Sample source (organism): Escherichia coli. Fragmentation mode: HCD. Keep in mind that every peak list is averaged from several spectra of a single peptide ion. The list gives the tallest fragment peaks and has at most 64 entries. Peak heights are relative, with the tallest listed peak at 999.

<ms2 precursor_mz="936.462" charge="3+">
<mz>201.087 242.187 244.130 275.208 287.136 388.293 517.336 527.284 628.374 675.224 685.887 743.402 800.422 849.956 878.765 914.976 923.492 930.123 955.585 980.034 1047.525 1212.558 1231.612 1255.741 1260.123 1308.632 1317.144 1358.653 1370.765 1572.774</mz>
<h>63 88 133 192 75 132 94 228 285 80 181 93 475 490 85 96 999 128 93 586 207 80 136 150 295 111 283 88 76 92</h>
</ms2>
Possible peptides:
1. TANGCEAVCIFVNDDGSRPVLEELKK, 0.90
PTMs: none
Molecular formula: C119H195N33O41S2
Calculated monoisotopic mass: 2806.3630 Da
Matched intensity: 68%
Protein: D-lactate dehydrogenase (ldhA, P52643)
Order not shown by the fragments: T1-N3, G4-C9, G16-R18, P19-E22
Ions assigned:
mz,ion
923.492,y16++
980.034,y17++
849.956,y15++
800.422,y14++
628.374,y11++
275.208,y2+
685.887,y12++
1255.741,y11+
388.293,y3+
914.976,y16-NH3++
517.336,y4+
955.585,y8+
743.402,y13++
242.187,int(LK)
1370.765,y12+
287.136,b3+
201.087,int(EA)